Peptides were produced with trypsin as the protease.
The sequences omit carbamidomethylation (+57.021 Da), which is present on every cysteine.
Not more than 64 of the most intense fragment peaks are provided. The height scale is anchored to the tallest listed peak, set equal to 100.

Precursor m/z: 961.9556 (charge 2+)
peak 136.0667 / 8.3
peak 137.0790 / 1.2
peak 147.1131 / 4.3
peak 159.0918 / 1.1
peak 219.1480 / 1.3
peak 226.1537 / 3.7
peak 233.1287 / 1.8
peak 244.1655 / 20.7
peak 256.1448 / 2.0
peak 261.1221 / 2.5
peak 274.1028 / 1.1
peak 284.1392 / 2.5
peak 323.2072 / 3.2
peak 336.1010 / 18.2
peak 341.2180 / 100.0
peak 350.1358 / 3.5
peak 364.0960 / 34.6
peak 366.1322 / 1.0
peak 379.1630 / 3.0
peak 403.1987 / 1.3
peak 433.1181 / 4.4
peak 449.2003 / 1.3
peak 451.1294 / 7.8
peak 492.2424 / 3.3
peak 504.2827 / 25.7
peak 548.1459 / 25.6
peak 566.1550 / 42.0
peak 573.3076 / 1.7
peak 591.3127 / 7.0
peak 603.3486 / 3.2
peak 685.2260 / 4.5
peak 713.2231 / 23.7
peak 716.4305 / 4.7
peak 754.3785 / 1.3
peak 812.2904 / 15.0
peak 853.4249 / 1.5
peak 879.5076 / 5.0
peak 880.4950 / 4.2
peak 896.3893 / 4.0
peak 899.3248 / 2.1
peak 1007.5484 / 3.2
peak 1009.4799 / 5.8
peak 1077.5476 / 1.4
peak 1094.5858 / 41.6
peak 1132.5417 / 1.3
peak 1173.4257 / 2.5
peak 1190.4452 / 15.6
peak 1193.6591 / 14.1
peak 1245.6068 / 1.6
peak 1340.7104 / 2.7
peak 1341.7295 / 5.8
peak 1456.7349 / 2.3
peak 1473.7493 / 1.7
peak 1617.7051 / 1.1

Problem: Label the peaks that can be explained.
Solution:
m/z 147.1131: y1
m/z 226.1537: y2-H2O
m/z 233.1287: internal YP-CO
m/z 244.1655: y2
m/z 261.1221: internal YP
m/z 323.2072: y3-H2O
m/z 341.2180: y3
m/z 350.1358: internal SDF
m/z 379.1630: internal SQY
m/z 449.2003: internal SDFV
m/z 492.2424: internal SQYL
m/z 504.2827: y4
m/z 603.3486: y5
m/z 716.4305: y6
m/z 853.4249: y14^2
m/z 879.5076: y7
m/z 1007.5484: y8
m/z 1077.5476: y9-NH3
m/z 1094.5858: y9
m/z 1190.4452: b10-NH3
m/z 1193.6591: y10
m/z 1340.7104: y11

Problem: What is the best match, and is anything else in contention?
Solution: CGYSDFVSQYLVYPPK [0.99]